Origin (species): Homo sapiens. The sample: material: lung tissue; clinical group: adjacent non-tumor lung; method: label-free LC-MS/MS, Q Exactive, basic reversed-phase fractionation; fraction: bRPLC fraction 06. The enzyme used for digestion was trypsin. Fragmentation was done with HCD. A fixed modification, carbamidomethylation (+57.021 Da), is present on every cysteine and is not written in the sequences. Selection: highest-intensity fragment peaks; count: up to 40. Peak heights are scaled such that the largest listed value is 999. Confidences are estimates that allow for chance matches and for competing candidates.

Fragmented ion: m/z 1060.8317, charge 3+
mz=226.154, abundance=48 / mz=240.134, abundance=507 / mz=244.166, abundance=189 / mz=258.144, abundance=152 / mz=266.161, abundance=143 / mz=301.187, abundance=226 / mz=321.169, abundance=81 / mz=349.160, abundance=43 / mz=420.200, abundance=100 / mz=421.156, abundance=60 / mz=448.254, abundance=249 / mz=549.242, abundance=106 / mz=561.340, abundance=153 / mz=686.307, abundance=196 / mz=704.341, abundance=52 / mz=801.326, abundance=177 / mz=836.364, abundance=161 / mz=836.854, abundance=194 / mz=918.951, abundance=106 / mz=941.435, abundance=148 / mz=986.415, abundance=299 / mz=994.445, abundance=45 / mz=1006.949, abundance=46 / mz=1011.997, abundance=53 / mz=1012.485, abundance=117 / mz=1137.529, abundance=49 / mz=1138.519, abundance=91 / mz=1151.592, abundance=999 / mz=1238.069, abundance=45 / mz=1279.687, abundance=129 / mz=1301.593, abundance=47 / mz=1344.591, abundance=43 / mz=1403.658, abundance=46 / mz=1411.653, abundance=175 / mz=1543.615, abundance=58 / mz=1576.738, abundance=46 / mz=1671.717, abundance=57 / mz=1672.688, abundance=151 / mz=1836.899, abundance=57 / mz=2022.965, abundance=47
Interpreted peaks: 244.166 -> y2+ +PK; 301.187 -> y3+ +G; 448.254 -> y4+ +F; 561.340 -> y5+ +L; 1151.592 -> y10+; 1279.687 -> y11+ +K; 1836.899 -> y15+; 918.951 -> y15++; 1137.529 -> y19++; 1411.653 -> y25++; 941.435 -> y25+++; 258.144 -> b2+ +(carb)-TL; 1344.591 -> b13+; 226.154 -> y2-H2O+; 240.134 -> b2-H2O+; 266.161 -> int HK; 349.160 -> int PGGH; 420.200 -> int PGGHA; 421.156 -> int PYC; 549.242 -> int PGGHAE; 686.307 -> int PYCHK; 704.341 -> int PCYGIL
Sequence: (carb)-TLTPGGHAEHDGQPYCHKPCYGILFGPK (prob. 90%)
Calculated mass: 3179.4706 Da; Precursor mass error: +0.9 ppm; Share of listed intensity explained: 69%; Cleavages seen: 10 of 27; Protein: Cysteine-rich protein 2 (CRIP2, P52943); Neutral mass: 3179.473 Da